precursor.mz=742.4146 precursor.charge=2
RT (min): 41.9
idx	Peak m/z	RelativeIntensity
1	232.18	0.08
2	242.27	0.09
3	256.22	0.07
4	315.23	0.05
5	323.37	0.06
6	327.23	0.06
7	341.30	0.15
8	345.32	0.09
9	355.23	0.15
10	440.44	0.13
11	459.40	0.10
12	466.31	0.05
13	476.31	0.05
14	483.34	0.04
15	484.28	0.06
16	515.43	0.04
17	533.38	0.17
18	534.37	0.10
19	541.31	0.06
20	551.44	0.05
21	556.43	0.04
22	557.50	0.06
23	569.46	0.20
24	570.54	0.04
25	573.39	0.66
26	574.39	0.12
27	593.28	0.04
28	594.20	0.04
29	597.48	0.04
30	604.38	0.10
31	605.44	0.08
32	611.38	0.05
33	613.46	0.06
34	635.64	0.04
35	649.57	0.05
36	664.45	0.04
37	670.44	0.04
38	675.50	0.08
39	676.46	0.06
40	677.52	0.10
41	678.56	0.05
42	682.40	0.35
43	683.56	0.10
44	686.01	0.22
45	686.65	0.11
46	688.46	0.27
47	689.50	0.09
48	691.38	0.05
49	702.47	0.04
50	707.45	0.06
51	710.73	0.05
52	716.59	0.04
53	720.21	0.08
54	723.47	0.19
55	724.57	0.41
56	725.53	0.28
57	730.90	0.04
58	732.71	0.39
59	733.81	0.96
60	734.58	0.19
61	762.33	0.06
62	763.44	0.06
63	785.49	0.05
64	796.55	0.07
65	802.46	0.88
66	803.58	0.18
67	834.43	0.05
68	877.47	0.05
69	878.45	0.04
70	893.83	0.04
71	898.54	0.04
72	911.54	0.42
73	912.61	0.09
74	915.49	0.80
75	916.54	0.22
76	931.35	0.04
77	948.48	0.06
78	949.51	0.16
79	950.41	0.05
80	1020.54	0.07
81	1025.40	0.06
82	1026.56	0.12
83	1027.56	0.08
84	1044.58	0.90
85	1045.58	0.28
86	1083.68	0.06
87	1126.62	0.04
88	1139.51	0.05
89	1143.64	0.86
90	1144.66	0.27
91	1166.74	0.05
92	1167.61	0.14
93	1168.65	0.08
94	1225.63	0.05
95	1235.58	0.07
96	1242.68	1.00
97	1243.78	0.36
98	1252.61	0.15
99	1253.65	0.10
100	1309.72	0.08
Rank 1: IKVVELNDNNIGR (prob. 99%)
Chemical formula: C63H110N20O21
Calculated monoisotopic mass: 1482.8154 Da
Precursor error: -0.5 ppm
Bonds covered: 12 of 12
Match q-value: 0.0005
Protein: Alkyl hydroperoxide reductase C (ahpC, A0A6I0SCN1)
Taxon: Bacteroides thetaiotaomicron
Measured neutral mass: 1482.815 Da
Stretches of unproven order: none
Fragment annotation: y2 at 232.18; b2 at 242.27; b3-H2O at 323.37; y3-H2O at 327.23; b3 at 341.30; y3 at 345.32; b4 at 440.44; y4 at 459.40; b5-H2O at 551.44; y5-NH3 at 556.43; b5 at 569.46; b5 iso1 at 570.54; y5 at 573.39; y5 iso1 at 574.39; b6-H2O at 664.45; y6-H2O at 670.44; b6 at 682.40; b6 iso1 at 683.56; y12++ at 686.01; y6 at 688.46; y6 iso1 at 689.50; precursor-H2O++ at 733.81; y7-NH3 at 785.49; b7 at 796.55; y7 at 802.46; y7 iso1 at 803.58; y8-NH3 at 898.54; b8 at 911.54; b8 iso1 at 912.61; y8 at 915.49; y8 iso1 at 916.54; y9-H2O at 1026.56; y9 at 1044.58; y9 iso1 at 1045.58; y10-NH3 at 1126.62; y10 at 1143.64; y10 iso1 at 1144.66; y11-NH3 at 1225.63; y11 at 1242.68; y11 iso1 at 1243.78; b11 at 1252.61; b11 iso1 at 1253.65; b12 at 1309.72

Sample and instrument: Sample: Bacteroides thetaiotaomicron. Sample details: strain: 3731. Proteolysis: trypsin. Note that the data were acquired on LTQ Orbitrap Classic with CID fragmentation. The fragment scans are low resolution (about ±0.5 m/z).